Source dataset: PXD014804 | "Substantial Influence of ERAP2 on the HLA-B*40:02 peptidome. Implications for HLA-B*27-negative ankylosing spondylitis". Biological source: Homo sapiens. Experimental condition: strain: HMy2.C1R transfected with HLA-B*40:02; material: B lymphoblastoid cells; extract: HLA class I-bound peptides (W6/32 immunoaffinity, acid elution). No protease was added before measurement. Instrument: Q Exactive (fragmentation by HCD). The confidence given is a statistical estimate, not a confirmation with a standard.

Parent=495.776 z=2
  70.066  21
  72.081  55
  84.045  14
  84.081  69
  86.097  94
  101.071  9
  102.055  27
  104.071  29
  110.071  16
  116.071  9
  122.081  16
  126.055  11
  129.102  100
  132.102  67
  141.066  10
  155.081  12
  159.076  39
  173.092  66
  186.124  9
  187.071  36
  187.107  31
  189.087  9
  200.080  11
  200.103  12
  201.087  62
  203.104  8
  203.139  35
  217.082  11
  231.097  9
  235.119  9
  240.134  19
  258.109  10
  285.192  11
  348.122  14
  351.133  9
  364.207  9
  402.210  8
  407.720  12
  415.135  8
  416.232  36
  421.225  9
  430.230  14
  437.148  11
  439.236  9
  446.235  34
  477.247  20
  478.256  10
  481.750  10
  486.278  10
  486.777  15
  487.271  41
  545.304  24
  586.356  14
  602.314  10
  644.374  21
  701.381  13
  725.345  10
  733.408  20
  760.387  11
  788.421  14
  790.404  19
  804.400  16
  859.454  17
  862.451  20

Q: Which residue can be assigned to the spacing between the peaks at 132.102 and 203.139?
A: The gap is 71.037, which matches alanine (A), residue mass 71.037.

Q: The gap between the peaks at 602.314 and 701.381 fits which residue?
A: Delta = 99.067; match: valine (V) (residue mass 99.068).

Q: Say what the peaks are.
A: 72.081 (imm(V)) | 84.045 (imm(E-H2O)) | 84.081 (imm(K-NH3)) | 86.097 (imm(L/I)) | 102.055 (imm(E)) | 132.102 (y(1)) | 203.139 (y(2)) | 240.134 (b(2)-H2O) | 421.225 (b(8)-H2O++) | 430.230 (b(8)++) | 486.777 (parent-H2O++) | 602.314 (b(5)) | 701.381 (b(6)) | 733.408 (y(7)) | 788.421 (b(7)) | 859.454 (b(8)) | 862.451 (y(8))

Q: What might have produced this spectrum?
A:
  KETKDVSAL (0.99)

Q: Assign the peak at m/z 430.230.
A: For m/z 430.230, the assignment is b(8)++: the first 8 residues (KETKDVSA), charge 2+.

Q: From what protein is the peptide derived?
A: RNA-binding protein PNO1 (PNO1, Q9NRX1), residues 122 to 130.